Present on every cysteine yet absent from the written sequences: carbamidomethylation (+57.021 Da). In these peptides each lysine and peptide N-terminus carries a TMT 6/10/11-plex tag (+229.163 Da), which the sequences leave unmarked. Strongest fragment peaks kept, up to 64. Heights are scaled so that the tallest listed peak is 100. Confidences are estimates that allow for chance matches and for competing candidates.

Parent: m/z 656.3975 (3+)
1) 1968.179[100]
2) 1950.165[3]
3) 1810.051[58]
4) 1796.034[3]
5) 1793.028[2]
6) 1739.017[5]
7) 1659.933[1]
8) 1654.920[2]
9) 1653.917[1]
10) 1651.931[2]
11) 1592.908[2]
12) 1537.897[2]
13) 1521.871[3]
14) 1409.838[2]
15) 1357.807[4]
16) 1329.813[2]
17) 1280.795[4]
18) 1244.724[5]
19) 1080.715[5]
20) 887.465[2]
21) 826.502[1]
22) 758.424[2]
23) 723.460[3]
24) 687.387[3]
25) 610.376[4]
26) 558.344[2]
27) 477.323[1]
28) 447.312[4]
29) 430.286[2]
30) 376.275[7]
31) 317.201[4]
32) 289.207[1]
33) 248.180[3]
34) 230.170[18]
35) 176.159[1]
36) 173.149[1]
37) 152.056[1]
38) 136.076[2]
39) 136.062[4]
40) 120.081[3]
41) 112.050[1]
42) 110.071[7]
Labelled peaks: imm. Y 136.076, cleaved tag 230.170, a1+ 289.207, b1+ 317.201, y1+ 376.275, b2+ 430.286, y2+ 447.312, b3+ 558.344, y3+ 610.376, b4+ 687.387, y4+ 723.460, b5+ 758.424, b6+ 887.465, y5+ 1080.715, b7+ 1244.724, y7+ 1280.795, a8+ 1329.813, b8+ 1357.807, y8+ 1409.838, y9+ 1537.897
Call: SLQEAEKLYAK
Posterior probability: 0.99
Modifications: only the fixed ones; Precursor mass error: -0.0 ppm; Protein match: BRO1 domain-containing protein BROX (BROX, Q5VW32); Measured neutral mass: 1966.171 Da; Order not shown by the fragments: none

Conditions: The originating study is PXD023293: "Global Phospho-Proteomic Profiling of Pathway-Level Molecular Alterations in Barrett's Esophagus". Sample from Homo sapiens. Conditions of this sample: material: esophageal biopsy; multiplexed: Barrett's esophagus, paired adjacent normal and non-Barrett's control biopsies. Peptides were generated by digestion with trypsin. Mass spectrometer used: Q Exactive HF-X. Peaks come from MaxQuant's processed lists, in which most multiply charged fragments are given as 1+.